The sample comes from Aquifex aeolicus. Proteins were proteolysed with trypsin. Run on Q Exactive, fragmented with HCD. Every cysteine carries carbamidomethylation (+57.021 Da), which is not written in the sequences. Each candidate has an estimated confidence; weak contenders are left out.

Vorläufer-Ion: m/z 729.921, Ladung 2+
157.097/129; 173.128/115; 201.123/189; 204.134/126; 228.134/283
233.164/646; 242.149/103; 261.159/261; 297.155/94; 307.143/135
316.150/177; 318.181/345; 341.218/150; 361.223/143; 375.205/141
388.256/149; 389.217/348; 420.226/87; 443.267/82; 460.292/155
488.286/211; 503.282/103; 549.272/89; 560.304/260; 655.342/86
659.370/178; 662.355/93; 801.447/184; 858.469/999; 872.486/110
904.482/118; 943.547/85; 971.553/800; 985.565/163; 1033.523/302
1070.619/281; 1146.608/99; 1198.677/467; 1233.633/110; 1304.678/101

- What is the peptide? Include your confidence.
  FIGAVLGAAVGDALGK - 99%

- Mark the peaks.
  204.134 -> y2, 388.256 -> y4, 503.282 -> y5, 560.304 -> y6, 659.370 -> y7, 801.447 -> y9, 858.469 -> y10, 971.553 -> y11, 1070.619 -> y12, 1198.677 -> y14, 261.159 -> b2, 318.181 -> b3, 389.217 -> b4, 488.286 -> b5, 233.164 -> a2, 361.223 -> a4, 460.292 -> a5, 242.149 -> internal IGA, 341.218 -> internal IGAV
Probably co-isolated: GVASIEELLELCK, 2+, precursor 730.89. Ions: 157.097 -> b2, 228.134 -> b3, 307.143 -> y2, 420.226 -> y3, 549.272 -> y4, 662.355 -> y5, 904.482 -> y7, 1033.523 -> y8, 1146.608 -> y9, 1233.633 -> y10, 1304.678 -> y11